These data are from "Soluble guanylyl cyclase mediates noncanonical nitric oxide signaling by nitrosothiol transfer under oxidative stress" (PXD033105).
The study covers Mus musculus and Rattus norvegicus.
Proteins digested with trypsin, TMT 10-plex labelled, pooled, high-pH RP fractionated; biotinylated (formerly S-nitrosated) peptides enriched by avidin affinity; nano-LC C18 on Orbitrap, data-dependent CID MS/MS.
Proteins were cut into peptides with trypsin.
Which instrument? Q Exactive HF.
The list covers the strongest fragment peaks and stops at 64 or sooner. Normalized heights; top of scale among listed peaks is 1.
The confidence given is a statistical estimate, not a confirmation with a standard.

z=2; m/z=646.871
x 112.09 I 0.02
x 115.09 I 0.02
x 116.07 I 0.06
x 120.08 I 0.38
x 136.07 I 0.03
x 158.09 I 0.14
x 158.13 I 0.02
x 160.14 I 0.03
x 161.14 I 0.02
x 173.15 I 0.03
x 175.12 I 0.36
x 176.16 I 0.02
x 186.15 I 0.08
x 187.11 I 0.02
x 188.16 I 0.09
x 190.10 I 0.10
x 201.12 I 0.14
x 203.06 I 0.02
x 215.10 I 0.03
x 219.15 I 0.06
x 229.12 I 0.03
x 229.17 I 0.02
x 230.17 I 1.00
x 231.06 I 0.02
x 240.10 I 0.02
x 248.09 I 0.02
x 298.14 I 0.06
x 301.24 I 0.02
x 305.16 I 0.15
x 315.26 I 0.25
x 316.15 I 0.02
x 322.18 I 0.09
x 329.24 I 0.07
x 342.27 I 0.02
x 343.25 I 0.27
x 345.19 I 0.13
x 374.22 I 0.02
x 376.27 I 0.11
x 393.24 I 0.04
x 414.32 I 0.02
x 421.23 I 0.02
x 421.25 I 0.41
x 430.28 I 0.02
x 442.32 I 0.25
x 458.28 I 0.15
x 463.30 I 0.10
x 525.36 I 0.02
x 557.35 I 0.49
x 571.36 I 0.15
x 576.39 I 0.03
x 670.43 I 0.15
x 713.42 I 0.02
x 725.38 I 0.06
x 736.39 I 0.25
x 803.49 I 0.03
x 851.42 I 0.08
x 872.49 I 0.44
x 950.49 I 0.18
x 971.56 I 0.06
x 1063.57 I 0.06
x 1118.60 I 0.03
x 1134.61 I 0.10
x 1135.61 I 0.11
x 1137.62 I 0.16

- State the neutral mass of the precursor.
  1291.727 Da = 2 × (m/z − 1.00728).

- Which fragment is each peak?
  y_1+ +R = 175.12, y_2+ +F = 322.18, y_3+ +V = 421.25, y_6+ +ISD = 736.39, y_7+ +D = 851.42, y_8+ +V = 950.49, b_1+ +(tmt)-I = 343.25, b_2+ +V = 442.32, b_3+ +D = 557.35, b_4+ +I = 670.43, b_6+ +SD = 872.49, b_7+ +V = 971.56, y_1-NH3+ = 158.09, y_2-NH3+ = 305.16, a_1+ = 315.26, a_2+ = 414.32, internal VD-CO = 187.11, internal IS = 201.12, internal SD = 203.06, internal VD = 215.10, internal DI = 229.12, internal DIS-H2O = 298.14, internal DIS = 316.15, imm(R-NH3) = 112.09, imm(F) = 120.08, tag ion = 230.17

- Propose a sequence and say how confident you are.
  (tmt)-IVDISDVFR (99%)